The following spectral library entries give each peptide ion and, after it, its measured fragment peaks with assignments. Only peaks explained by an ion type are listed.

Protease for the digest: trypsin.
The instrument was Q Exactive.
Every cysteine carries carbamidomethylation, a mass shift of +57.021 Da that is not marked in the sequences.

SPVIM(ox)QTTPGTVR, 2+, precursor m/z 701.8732
284.160[100] = b3
1006.494[82] = y9
942.498[76] = y9-CH4SO
859.460[72] = y8
529.307[69] = y5
731.404[45] = y7
1119.581[42] = y10
1055.581[41] = y10-CH4SO
185.091[31] = b2
175.118[23] = y1
157.097[23] = a2
630.358[22] = y6
197.128[12] = int. PV
266.151[8] = b3-H2O
1218.641[4] = y11
Estimated confidence: very strong, 99%